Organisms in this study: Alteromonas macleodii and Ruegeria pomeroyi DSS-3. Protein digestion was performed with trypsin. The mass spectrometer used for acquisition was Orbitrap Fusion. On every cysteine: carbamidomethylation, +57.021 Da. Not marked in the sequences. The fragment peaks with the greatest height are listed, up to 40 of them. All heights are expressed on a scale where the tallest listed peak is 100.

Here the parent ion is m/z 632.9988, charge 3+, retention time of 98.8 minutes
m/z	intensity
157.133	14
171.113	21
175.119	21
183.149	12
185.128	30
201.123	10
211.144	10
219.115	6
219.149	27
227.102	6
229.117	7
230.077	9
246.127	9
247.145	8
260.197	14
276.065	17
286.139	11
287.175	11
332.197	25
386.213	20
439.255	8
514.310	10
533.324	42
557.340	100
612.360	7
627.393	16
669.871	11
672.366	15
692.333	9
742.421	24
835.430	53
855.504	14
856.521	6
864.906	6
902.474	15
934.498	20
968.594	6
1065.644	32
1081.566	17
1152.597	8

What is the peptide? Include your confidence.
GLDCLDGTPLIDIKPNR
ID confidence: very high, 99%
Lower-ranked matches: none

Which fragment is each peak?
y1 at 175.119, y3 at 386.213, y4 at 514.310, y5 at 627.393, y6 at 742.421, y7 at 855.504, y8 at 968.594, y9 at 1065.644, y9^2+ at 533.324, y11^2+ at 612.360, y12^2+ at 669.871, b2 at 171.113, b3 at 286.139, internal PLID at 439.255

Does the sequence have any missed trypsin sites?
No, none.

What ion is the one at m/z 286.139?
The signal at m/z 286.139 is annotated b3: the first 3 residues (GLD), charge 1+.

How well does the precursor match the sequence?
Error in ppm: -1.5 (calculated m/z 632.9998).